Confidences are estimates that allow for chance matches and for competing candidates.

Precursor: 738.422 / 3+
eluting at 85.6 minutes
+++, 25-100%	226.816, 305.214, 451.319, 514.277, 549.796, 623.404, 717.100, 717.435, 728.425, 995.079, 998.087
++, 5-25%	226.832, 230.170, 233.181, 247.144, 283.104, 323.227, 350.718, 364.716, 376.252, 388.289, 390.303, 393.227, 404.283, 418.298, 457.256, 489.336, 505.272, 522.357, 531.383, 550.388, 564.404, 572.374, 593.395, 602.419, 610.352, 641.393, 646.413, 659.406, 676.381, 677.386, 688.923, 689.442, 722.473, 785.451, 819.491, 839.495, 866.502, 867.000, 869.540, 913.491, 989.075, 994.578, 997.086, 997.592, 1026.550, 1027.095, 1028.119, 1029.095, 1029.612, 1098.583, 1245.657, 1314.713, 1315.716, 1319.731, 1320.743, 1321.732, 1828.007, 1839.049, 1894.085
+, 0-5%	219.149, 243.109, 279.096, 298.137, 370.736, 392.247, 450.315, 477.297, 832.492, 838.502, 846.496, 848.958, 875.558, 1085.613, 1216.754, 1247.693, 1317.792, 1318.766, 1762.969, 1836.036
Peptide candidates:
  (+304.21)-VGN(-17.03)GIGQNAFVFVTAK(+304.21), likely, 70%
  something else, long shot, 30%
Peak assignments: [(451.319, "y1"), (728.425, "b5"), (623.404, "y3"), (305.214, "tag ion"), (522.357, "y2"), (869.540, "y5"), (785.451, "b6"), (1098.583, "b9"), (404.283, "b1"), (722.473, "y4"), (1245.657, "b10")]

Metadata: Cleavage enzyme: trypsin. Instrument for these spectra: Orbitrap Fusion Lumos.